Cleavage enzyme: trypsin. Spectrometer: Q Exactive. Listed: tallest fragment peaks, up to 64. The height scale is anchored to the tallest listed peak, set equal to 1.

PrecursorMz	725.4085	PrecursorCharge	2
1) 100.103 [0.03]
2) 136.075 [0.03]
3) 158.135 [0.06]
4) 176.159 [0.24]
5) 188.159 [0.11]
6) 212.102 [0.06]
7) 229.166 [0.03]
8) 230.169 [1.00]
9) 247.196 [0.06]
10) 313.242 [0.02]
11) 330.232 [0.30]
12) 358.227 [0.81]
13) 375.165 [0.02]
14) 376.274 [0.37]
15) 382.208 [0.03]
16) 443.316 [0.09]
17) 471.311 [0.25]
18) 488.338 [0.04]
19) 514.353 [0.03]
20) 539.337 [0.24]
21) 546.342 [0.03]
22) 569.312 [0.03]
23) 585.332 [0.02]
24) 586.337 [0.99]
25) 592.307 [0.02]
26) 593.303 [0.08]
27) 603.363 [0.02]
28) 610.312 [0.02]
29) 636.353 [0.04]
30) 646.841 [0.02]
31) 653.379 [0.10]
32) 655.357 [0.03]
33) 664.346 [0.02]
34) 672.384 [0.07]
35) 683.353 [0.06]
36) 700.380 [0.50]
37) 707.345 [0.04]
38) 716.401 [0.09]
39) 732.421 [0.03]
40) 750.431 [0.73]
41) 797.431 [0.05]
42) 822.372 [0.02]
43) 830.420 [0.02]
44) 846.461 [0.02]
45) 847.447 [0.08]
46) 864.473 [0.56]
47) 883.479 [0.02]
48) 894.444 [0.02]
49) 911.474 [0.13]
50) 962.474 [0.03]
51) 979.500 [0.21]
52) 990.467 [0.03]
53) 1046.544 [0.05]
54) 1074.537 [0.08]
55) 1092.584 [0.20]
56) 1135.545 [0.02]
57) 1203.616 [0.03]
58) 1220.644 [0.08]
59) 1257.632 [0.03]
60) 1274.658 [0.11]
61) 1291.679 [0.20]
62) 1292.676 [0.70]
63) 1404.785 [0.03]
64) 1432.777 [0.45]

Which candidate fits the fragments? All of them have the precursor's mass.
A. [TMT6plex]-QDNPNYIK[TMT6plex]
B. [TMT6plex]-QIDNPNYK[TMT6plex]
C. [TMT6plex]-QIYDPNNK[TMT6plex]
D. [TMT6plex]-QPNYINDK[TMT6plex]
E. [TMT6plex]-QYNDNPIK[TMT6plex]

[TMT6plex]-QIDNPNYK[TMT6plex], choice B. Matched b and y ions: 4 for A, 14 for B, 7 for C, 4 for D and 4 for E.

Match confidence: high
Assigned peaks:
  376.27 y1
  539.34 y2
  653.38 y3
  750.43 y4
  864.47 y5
  979.50 y6
  1092.58 y7
  358.23 b1
  471.31 b2
  586.34 b3
  700.38 b4
  797.43 b5
  911.47 b6
  1074.54 b7
  636.35 y3-17
  732.42 y4-18
  847.45 y5-17
  962.47 y6-17
  569.31 b3-17
  683.35 b4-17
  894.44 b6-17
  330.23 a1
  443.32 a2
  672.38 a4
  883.48 a6
  1046.54 a7
  716.40 precursor-18^2+
  212.10 internal NP
  375.17 internal PNY
  136.08 imm(Y)
  230.17 tag ion